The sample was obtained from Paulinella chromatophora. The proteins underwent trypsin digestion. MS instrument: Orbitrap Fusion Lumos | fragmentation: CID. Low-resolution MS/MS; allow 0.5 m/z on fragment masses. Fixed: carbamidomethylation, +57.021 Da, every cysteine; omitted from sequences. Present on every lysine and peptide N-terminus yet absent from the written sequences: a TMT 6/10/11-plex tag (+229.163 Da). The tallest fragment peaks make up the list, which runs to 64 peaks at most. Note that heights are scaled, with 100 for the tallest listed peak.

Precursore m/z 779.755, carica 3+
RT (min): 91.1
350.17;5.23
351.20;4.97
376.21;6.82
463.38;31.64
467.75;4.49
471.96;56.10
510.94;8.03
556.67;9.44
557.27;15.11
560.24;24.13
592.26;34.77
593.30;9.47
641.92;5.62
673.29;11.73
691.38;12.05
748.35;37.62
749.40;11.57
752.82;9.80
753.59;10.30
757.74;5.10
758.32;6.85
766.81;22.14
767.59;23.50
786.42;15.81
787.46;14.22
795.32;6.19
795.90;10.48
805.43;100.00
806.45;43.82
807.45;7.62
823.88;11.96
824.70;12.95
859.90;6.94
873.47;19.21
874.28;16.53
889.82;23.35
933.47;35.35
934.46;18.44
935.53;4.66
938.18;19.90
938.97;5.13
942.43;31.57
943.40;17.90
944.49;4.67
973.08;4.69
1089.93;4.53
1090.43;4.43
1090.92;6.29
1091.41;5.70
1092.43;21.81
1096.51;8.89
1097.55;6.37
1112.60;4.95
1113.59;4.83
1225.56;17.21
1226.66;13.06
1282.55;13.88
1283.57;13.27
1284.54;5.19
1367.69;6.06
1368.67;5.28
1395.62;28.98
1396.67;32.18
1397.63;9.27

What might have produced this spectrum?
NTDLLFYEGLHGGVESK 0.99

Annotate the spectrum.
- y1, 376.21
- y2, 463.38
- y3, 592.26
- y4, 691.38
- y5, 748.35
- y6, 805.43
- y7, 942.43
- y7^2, 471.96
- y9, 1112.60
- y9^2, 557.27
- y14^2, 889.82
- b3, 560.24
- b4, 673.29
- b5, 786.42
- b6, 933.47
- b7, 1096.51
- b8, 1225.56
- b9, 1282.55
- b9^2, 641.92
- b10, 1395.62
- b11^2, 766.81
- b12^2, 795.90
- b14^2, 873.47
- b13^2 or y13-18^2, 823.88
- b15^2 or y15-18^2, 938.18
- y3 13C, 593.30
- y5 13C, 749.40
- y6 13C, 806.45
- b6 13C, 934.46
- y7 13C, 943.40
- b7 13C, 1097.55
- b8 13C, 1226.66
- b9 13C, 1283.57

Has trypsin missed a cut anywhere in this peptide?
None present.